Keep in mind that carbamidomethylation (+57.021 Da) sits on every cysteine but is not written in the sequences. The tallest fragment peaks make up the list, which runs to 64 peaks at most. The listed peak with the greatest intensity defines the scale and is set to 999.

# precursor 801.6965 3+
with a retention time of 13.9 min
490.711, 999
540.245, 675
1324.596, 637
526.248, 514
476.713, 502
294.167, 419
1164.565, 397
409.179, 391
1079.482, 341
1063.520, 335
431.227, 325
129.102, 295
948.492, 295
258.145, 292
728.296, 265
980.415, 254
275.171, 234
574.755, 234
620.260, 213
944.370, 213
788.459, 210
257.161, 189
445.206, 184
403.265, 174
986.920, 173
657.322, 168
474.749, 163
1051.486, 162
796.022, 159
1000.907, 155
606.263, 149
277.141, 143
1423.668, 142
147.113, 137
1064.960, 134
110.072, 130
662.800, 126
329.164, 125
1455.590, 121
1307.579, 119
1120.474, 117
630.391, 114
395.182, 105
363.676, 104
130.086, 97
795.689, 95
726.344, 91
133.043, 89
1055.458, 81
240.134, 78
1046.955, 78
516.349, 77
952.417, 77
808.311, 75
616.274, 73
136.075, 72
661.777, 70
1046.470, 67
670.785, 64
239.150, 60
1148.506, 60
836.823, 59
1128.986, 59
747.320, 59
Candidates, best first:
* HRHPECYVCTDCGTNLKQK: 99%
Elemental formula: C98H155N33O32S3
Error: -0.1 ppm
Matched intensity: 81%
Bond coverage: 16 of 18
Source protein: PDZ and LIM domain protein 1 (PDLIM1, O00151)
Protein's organism: Homo sapiens
Measured neutral mass: 2402.068 Da
Fragment annotation: imm H (110.072), y1-18 (129.102), y1-17 (130.086), imm C(cam) (133.043), imm Y (136.075), y1 (147.113), y2-18 (257.161), y2-17 (258.145), y2 (275.171), b2-17 (277.141), b2 (294.167), b5^2 (329.164), y3 (403.265), b6^2 (409.179), b3 (431.227), y8^2 (474.749), b7^2 (490.711), y4 (516.349), b8^2 (540.245), b9^2 (620.260), y5 (630.391), b5 (657.322), b10-18^2 (661.777), y11^2 (662.800), b10^2 (670.785), b11^2 (728.296), y7 (788.459), parent-18^3 (795.689), parent-17^3 (796.022), b12^2 (808.311), b13^2 (836.823), b15^2 (944.370), y8 (948.492), a7 (952.417), b7 (980.415), b16^2 (1000.907), y17-17^2 (1046.955), a8 (1051.486), y17^2 (1055.458), y9 (1063.520), b17^2 (1064.960), b8 (1079.482), b18-17^2 (1120.474), b18^2 (1128.986), y10 (1164.565), y11-17 (1307.579), y11 (1324.596), y12 (1423.668), b11 (1455.590)

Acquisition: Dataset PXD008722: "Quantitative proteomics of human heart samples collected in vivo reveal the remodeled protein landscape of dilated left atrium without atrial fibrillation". Taxonomy: Homo sapiens. Conditions of this sample: material: right atrium biopsy; clinical group: mitral valve regurgitation; fraction: 6. Cleavage enzyme: trypsin. Fragmentation was carried out by HCD, with Q Exactive as the instrument.